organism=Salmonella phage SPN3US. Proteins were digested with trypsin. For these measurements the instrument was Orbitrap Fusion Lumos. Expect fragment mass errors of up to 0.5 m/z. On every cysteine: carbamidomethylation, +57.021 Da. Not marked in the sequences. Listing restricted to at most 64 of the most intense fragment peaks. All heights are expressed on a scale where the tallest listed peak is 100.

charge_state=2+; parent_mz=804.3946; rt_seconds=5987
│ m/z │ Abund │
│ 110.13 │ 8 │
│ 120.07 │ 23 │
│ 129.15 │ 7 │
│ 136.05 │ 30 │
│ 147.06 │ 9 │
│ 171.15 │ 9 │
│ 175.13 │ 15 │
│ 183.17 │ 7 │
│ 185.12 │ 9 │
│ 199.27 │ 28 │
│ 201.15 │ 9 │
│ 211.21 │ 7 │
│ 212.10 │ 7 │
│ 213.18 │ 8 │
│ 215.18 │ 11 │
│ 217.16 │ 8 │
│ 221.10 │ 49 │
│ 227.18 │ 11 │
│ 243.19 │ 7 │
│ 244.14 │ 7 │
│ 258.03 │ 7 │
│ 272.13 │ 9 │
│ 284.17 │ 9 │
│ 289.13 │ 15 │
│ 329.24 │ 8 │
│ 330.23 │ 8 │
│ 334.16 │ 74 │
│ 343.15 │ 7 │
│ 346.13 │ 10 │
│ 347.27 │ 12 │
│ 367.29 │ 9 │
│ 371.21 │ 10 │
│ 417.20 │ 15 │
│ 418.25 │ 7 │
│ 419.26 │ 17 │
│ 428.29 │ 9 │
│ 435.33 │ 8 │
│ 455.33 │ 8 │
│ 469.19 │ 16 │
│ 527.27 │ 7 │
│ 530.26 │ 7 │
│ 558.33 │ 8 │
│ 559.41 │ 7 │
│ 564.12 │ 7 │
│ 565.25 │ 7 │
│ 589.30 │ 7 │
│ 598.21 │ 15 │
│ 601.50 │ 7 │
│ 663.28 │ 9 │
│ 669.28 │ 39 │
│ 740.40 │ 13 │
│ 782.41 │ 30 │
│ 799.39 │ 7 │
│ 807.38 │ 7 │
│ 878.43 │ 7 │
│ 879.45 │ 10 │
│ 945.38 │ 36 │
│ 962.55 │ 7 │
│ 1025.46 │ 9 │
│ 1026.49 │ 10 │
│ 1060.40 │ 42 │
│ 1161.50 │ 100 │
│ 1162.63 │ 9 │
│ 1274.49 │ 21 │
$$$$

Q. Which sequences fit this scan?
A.
* YGLITDYLAEYMR	99%

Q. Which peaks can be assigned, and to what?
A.
  1161.50 y9
  334.16 b3
  221.10 b2
  1060.40 y8
  669.28 y5
  945.38 y7
  782.41 y6
  1274.49 y10
  419.26 a4
  469.19 y3
  175.13 y1
  289.13 y2-NH3
  598.21 y4
  663.28 b6
  1162.63 y9 M+1
  530.26 b5-H2O

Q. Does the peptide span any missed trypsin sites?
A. There are none.

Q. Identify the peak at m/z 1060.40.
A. For m/z 1060.40, the assignment is y8: the last 8 residues (DYLAEYMR), charge 1+.

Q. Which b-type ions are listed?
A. b2, b3 and b6.

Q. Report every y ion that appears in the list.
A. y1, y3, y4, y5, y6, y7, y8, y9 and y10.